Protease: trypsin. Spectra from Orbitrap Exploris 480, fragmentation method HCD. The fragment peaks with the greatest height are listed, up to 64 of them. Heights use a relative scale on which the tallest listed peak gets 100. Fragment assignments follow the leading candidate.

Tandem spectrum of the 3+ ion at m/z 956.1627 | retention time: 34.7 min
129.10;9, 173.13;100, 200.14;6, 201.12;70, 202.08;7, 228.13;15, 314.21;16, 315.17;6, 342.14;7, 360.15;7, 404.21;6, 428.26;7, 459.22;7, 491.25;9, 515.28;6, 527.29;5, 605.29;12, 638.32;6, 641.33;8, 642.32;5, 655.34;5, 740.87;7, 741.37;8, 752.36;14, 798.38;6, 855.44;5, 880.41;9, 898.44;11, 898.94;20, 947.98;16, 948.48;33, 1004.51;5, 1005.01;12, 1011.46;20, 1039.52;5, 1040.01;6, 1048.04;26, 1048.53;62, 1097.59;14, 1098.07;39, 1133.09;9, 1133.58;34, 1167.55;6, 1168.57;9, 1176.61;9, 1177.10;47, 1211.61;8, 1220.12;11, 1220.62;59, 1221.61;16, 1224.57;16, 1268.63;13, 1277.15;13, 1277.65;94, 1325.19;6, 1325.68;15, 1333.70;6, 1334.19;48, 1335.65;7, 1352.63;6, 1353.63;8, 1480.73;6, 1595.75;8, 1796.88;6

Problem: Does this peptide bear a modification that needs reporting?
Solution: None.

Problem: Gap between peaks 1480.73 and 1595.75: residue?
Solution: A residue mass of 115.03, that of aspartate (D), matches the observed gap of 115.02.

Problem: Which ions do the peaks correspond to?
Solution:
y1-H2O 129.10
a2 173.13
internal IN-CO 200.14
b2 201.12
internal NS 202.08
internal IN 228.13
b3 314.21
internal INS 315.17
internal NSSA 360.15
y4 404.21
b4 428.26
y5 491.25
b5 515.28
y6 605.29
b7-H2O 655.34
y14^2 740.87
y14^2 isotope 741.37
y7 752.36
y15^2 798.38
y8 880.41
y17^2 898.44
y17^2 isotope 898.94
y18^2 947.98
y18^2 isotope 948.48
y19^2 1004.51
y19^2 isotope 1005.01
y9 1011.46
y20-NH3^2 1039.52
y20^2 1048.04
y22^2 1133.09
y11 1167.55
y23^2 1176.61
y24-NH3^2 1211.61
y24^2 1220.12
y12 1224.57
y25-NH3^2 1268.63
y25^2 1277.15
y26-NH3^2 1325.19
y26-NH3^2 isotope 1325.68
y26^2 1333.70
y13 1352.63
y13 isotope 1353.63
y14 1480.73
y15 1595.75

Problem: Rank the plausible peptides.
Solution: SIINSSAVSIVSIDKQGGVMQFNSGAEK [0.99]

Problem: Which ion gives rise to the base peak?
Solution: m/z 173.13, ion a2, the first 2 residues (SI), charge 1+, minus CO.